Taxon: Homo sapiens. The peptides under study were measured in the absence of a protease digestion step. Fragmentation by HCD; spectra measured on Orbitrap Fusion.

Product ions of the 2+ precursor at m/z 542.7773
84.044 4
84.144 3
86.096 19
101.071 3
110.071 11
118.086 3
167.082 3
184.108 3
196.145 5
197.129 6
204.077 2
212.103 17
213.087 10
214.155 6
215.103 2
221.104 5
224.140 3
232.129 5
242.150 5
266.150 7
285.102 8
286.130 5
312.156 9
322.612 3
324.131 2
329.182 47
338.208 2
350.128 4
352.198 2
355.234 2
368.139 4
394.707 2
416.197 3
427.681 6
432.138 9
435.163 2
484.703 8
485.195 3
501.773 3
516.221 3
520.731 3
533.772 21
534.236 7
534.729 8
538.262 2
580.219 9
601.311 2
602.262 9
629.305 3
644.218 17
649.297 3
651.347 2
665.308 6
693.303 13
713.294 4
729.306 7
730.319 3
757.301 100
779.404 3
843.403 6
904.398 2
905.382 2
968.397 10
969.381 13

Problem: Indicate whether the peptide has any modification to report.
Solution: Yes (oxidation on M8).

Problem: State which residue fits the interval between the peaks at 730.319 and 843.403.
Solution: The separation is 113.084, consistent with leucine or isoleucine (L/I) at residue mass 113.084.

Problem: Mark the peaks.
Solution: y3 (416.197); y5 (602.262); y6 (730.319); y7 (843.403); b2 (242.150); b3 (355.234); y3-CH4SO (352.198); y5-CH4SO (538.262); y6-NH3 (713.294); y7-CH4SO (779.404); b2-H2O (224.140); b3-NH3 (338.208); b6-H2O (651.347); b7-H2O++ (394.707); a1 (101.071); a2 (214.155); precursor-H2O++ (533.772); GEH internal (324.131); immonium E-H2O (84.044); immonium L/I (86.096); immonium H (110.071)

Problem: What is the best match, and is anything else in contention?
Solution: {"QLLQGEHM(+15.99)L": "99%"}

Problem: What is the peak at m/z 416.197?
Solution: The annotation at m/z 416.197 is y3, which stands for the last 3 residues (HML), charge 1+.